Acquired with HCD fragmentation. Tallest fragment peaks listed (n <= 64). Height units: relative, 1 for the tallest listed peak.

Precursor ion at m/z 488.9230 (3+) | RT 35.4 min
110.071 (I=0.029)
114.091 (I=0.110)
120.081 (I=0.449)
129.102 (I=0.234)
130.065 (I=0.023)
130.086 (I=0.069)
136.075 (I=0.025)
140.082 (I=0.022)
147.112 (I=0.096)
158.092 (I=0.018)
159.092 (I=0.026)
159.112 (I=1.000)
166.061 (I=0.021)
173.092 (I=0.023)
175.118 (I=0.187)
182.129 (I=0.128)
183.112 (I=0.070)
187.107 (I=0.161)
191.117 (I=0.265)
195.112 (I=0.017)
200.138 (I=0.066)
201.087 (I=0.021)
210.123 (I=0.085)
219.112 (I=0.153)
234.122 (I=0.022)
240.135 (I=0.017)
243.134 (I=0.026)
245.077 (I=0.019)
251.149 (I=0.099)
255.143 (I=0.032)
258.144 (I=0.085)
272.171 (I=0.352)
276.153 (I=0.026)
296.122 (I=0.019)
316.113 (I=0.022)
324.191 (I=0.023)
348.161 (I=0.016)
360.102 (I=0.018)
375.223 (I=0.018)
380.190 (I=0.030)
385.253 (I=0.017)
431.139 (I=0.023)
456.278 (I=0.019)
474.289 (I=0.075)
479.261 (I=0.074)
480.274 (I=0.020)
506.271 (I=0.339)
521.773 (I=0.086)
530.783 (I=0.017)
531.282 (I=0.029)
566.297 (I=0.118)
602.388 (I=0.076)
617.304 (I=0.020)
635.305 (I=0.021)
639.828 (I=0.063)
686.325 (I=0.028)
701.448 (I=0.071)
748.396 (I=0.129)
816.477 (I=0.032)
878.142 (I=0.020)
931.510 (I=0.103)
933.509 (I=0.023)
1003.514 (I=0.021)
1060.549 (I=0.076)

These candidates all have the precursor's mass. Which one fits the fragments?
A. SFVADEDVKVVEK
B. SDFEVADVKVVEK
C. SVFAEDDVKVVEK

It is C, SVFAEDDVKVVEK. The matched b and y ions number 10 for A, 7 for B and 13 for C.

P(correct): 99%
Ions assigned:
imm. F: 120.081
y1-18: 129.102
y1-17: 130.086
y1: 147.112
a2: 159.112
int. AE-28: 173.092
b2: 187.107
int. FA-28: 191.117
int. AE: 201.087
int. FA: 219.112
int. ED: 245.077
y2-18: 258.144
y2: 276.153
int. AED: 316.113
int. EDD: 360.102
y3: 375.223
int. AEDD: 431.139
y4-18: 456.278
y4: 474.289
y9-18^2+: 521.773
y9^2+: 530.783
y10^2+: 566.297
y5: 602.388
y11^2+: 639.828
y6: 701.448
y7: 816.477
y8: 931.510
y9: 1060.549